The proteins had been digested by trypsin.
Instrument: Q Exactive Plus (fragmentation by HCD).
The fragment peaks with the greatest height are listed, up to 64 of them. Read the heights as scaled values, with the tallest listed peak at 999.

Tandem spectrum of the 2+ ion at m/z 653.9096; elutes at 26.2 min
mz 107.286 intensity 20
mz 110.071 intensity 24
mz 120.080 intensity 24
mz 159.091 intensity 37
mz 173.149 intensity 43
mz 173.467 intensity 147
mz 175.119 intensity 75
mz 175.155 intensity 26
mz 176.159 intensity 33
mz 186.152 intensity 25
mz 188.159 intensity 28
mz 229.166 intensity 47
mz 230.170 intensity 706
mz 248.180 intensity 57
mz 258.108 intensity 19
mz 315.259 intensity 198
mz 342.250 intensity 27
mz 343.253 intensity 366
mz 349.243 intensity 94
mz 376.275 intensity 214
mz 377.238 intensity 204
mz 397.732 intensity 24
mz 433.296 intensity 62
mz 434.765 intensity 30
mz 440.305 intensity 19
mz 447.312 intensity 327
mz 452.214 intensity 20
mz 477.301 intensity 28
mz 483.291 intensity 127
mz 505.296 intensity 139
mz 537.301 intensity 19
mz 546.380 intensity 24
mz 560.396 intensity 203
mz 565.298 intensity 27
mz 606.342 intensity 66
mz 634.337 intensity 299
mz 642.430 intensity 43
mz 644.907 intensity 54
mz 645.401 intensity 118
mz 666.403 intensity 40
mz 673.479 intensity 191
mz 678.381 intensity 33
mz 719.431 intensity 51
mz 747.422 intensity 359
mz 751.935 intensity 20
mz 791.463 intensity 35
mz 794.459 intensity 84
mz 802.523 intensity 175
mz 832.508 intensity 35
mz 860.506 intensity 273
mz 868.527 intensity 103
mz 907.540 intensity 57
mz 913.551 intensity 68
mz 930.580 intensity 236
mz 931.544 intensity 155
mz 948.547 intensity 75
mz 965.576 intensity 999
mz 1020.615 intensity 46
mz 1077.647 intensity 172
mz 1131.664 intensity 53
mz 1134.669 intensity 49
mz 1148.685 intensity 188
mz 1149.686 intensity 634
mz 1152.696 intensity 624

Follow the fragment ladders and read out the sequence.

The neutral mass calculated from the precursor m/z 653.9096 and charge 2+ is 1305.805 Da.

y ions read from the C-terminal end; the starting point is water plus a proton (19.018):
y1 376.275: +357.257 = K(+229.16)
y2 447.312: +71.037 = A
y3 560.396: +113.084 = L/I
y4 673.479: +113.083 = L/I
y5 802.523: +129.044 = E
y6 930.580: +128.057 = Q
Gap between the last y ion and the whole peptide (MH+): 376.23 = F with the terminal +229.16

The b ladder begins at 1.007 (a proton) and is read from the N-terminus:
b1 377.238: +376.231 = F with the terminal +229.16
b2 505.296: +128.058 = Q
b3 634.337: +129.041 = E
b4 747.422: +113.085 = L/I
b5 860.506: +113.084 = L/I
b6 931.544: +71.038 = A
Between the last b ion and the whole peptide (MH+ - H2O): 357.26 = K(+229.16)

Record: peptide [TMT6plex]-FQELIAK[TMT6plex], matched; mass 1305.806 Da, calculated. The steps do not tell L from I, so the letters chosen there are not shown by the ladders.

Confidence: very high
Ions assigned: tag ion (230.17), b4 (747.42), y2 (447.31), b3 (634.34), b5 (860.51), y6 (930.58), y1 (376.28), b1 (377.24), y3 (560.40), y4 (673.48), y5 (802.52), b6 (931.54), b2 (505.30), precursor-17^2 (645.40), a1 (349.24), a3 (606.34), precursor-18^2 (644.91), a4 (719.43), a5 (832.51), a2 (477.30), immonium F (120.08)
Probably co-isolated: [TMT6plex]-LPPEQILLR (2+, m/z 654.41): y1 (175.12), b2 (440.31), y5 (642.43), b4 (666.40), b5 (794.46), y7 (868.53), b6 (907.54), y8 (965.58)